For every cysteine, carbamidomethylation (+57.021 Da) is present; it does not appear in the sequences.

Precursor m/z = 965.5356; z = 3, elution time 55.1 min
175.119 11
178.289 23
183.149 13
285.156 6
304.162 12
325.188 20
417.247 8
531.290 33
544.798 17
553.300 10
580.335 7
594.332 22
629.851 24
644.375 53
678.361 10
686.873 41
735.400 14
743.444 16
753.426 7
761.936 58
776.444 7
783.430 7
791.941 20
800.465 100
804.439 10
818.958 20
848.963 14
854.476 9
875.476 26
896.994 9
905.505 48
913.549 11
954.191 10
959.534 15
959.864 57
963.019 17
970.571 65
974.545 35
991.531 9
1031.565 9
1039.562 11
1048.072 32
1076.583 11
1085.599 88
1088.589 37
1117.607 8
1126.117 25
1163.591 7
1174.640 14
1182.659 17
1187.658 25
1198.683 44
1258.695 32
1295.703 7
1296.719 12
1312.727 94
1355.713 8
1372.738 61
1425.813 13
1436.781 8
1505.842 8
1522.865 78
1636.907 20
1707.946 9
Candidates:
1. TPHIQNLAVGGVANPINLDGLGVLNLER (prob. 0.98)
Modified residues: none
Elemental formula: C127H212N38O39
Theoretical neutral mass: 2893.5774 Da
Precursor mass error: +2.6 ppm
Backbone bonds with an ion: 21 of 27
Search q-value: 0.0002
Source protein: Hydrogenase-2 large chain (hybC, P0ACE1)
Protein's organism: Escherichia coli
Observed mass: 2893.585 Da
Order not fixed by the main ion series: T1-L7
Fragment annotation: 800.465 -> y7; 1312.727 -> y12; 1085.599 -> y10; 1522.865 -> y14; 970.571 -> y9; 1372.738 -> b14; 761.936 -> y14++; 959.864 -> parent-NH3+++; 644.375 -> y5; 905.505 -> b18++; 1198.683 -> y11; 686.873 -> b14++; 1088.589 -> b11; 974.545 -> b9; 531.290 -> y4; 1048.072 -> b21++; 1258.695 -> b13; 875.476 -> b8; 1187.658 -> b12; 1126.117 -> b23++; 629.851 -> b13++; 594.332 -> b12++; 325.188 -> NPI internal; 791.941 -> b16++; 1636.907 -> y15; 818.958 -> y15++; 544.798 -> b11++; 963.019 -> b19++; 1182.659 -> b24++; 743.444 -> y6; 959.534 -> parent-H2O+++; 848.963 -> b17++; 735.400 -> b15++; 1425.813 -> y13; 304.162 -> y2; 913.549 -> y8; 1076.583 -> b22++; 1039.562 -> b21-NH3++; 175.119 -> y1; 804.439 -> b7; 553.300 -> PINLD internal; 678.361 -> b14-NH3++; 1031.565 -> b10; 991.531 -> b20++; 896.994 -> b18-NH3++; 854.476 -> y16++; 1707.946 -> y16; 417.247 -> y3; 1505.842 -> y14-NH3; 1355.713 -> b14-NH3; 1117.607 -> b23-NH3++; 753.426 -> y14-NH3++; 776.444 -> a7; 1295.703 -> y12-NH3; 285.156 -> VAN internal

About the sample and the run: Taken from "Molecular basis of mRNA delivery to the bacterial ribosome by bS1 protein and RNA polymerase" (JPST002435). Organism(s): Escherichia coli. Recorded for this sample: fraction: peptide SEC fraction 6. Enzyme: trypsin. Acquisition details: instrument Orbitrap Fusion Lumos, fragmentation HCD.